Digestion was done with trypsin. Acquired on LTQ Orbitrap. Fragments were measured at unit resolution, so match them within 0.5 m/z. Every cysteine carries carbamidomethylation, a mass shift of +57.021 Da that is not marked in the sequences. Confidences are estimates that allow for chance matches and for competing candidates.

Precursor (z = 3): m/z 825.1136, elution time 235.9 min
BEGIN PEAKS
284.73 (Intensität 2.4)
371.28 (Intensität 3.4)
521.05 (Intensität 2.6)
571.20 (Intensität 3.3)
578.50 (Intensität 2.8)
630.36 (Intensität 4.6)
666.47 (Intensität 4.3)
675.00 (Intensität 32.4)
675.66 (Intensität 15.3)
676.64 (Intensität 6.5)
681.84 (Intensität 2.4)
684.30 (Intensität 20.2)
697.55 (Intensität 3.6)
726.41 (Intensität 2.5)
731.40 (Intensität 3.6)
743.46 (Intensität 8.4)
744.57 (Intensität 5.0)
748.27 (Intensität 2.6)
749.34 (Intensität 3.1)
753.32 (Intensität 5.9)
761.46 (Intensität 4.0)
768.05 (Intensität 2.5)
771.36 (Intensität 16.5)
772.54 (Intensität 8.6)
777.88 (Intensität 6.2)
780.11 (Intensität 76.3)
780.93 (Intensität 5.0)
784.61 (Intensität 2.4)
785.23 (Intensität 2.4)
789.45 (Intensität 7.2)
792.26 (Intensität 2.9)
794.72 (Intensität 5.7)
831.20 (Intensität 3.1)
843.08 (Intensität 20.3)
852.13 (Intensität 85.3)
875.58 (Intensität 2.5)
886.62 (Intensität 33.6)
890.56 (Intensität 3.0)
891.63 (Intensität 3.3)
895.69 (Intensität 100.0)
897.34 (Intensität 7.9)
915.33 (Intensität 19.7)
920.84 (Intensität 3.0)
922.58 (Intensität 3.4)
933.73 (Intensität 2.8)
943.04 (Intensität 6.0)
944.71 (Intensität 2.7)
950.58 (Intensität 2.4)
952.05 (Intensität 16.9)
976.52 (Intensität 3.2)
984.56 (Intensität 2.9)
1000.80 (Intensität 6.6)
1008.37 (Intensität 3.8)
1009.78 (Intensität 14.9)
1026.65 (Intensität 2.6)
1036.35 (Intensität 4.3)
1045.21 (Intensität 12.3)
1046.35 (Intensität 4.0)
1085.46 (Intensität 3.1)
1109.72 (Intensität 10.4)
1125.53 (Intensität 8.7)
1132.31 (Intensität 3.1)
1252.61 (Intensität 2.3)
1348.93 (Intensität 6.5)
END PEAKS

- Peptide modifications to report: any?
  The answer is no.

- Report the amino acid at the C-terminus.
  R = arginine.

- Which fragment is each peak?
  1026.65 → y8
675.00 → y11(2+) +PPQ
731.40 → y12(2+) +L
780.11 → y13(2+) +P
852.13 → y15(2+) +GS
895.69 → y16(2+) +S
952.05 → y17(2+) +I
1009.78 → y18(2+) +D
1045.21 → y19(2+) +A
1109.72 → y20(2+) +E
571.20 → b6
684.30 → b7 +I
771.36 → b8 +S
915.33 → b10 +GS
1125.53 → b12 +PL
843.08 → y15-H2O(2+)
886.62 → y16-H2O(2+)
753.32 → b8-H2O
772.54 → b8 isotope

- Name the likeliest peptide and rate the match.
  1) AAIEADISGSPLPPQYATQFLKR | 99%

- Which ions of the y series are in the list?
  y8, y11, y12, y13, y15, y16, y17, y18, y19 and y20.

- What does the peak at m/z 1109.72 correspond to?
  m/z 1109.72 represents y20(2+), namely the last 20 residues (EADISGSPLPPQYATQFLKR), charge 2+.

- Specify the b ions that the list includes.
  b6, b7, b8, b10 and b12.